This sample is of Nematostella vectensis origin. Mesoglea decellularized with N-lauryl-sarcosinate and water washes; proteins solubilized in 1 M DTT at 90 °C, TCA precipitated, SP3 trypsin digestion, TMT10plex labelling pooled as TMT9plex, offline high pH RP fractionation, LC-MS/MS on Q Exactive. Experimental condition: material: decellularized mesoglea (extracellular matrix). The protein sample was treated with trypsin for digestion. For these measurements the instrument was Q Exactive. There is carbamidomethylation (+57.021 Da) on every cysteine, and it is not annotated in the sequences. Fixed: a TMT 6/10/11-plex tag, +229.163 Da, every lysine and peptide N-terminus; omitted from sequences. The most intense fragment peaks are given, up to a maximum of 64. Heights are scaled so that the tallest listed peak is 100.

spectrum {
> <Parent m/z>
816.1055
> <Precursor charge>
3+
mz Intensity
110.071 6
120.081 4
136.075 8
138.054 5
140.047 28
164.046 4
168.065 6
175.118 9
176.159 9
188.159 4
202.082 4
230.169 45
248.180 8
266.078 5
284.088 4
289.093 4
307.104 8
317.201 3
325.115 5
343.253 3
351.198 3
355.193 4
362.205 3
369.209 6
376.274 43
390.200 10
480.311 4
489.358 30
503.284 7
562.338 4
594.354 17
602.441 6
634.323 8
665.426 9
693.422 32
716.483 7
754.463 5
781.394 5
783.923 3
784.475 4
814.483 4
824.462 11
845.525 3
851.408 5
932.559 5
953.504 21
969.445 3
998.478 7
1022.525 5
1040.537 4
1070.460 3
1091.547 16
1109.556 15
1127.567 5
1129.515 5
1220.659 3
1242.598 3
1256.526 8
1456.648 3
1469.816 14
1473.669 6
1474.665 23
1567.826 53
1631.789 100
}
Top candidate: LHNVMESSVNSSSENILK
Confidence: high, 99%
Also possible: n/a
Chemical formula: C98[13C]8H178N26[15N]2O35S; Precursor error: +0.3 ppm; Share of listed intensity explained: 39%; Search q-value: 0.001; Taxon: Nematostella vectensis; Residues whose order the peaks leave open: N10-S12
Fragment assignments: y1 at 376.274, y2 at 489.358, y3 at 602.441, y4 at 716.483, y5 at 845.525, y6 at 932.559, y9 at 1220.659, b1 at 343.253, b2 at 480.311, b3 at 594.354, b4 at 693.422, b5 at 824.462, b6 at 953.504, b7 at 1040.537, b8 at 1127.567, b7-H2O at 1022.525, b8-H2O at 1109.556, a4 at 665.426, imm(H) at 110.071, intact tag at 230.169